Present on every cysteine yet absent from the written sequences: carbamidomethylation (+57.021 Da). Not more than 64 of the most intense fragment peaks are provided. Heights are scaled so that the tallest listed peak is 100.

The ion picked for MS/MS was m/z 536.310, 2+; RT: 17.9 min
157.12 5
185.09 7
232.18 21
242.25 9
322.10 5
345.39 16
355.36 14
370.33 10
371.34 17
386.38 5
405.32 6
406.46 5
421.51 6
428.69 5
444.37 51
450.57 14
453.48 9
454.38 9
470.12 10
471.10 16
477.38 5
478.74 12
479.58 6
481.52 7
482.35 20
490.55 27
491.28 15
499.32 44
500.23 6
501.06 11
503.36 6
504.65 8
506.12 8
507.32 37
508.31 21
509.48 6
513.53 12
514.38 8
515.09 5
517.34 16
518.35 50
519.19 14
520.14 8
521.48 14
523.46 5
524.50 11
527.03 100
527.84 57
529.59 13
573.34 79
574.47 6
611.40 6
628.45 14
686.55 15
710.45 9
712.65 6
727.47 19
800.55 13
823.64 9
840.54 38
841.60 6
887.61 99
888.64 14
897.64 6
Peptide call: AISNIEVIGR (almost certain)
Intensity explained: 53%
Bonds covered: 9 of 9
Protein's organism: Homo sapiens
Precursor neutral mass: 1070.605 Da
Specificity: one end was not made by the enzyme
Order taken from the database: none
Ions assigned:
185.09,b2
232.18,y2
345.39,y3
386.38,b4
444.37,y4
482.35,b5-NH3
499.32,b5
500.23,b5 13C
501.06,y9++
527.03,prec-H2O++
573.34,y5
574.47,y5 13C
611.40,b6-NH3
628.45,b6
686.55,y6
710.45,b7-NH3
727.47,b7
800.55,y7
840.54,b8
841.60,b8 13C
887.61,y8
888.64,y8 13C
897.64,b9

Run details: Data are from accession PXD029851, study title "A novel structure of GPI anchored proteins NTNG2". The origin of the sample is Homo sapiens. Sample details: strain: Expi293F; material: purified protein from PI-PLC-released cell supernatant; genotype: transient expression of HA-NTNG2; extract: HA affinity purification, in-gel chymotrypsin digest. The digestion used chymotrypsin. The experiment used LTQ Orbitrap Velos as its mass spectrometer. Fragment tolerance: 0.5 m/z.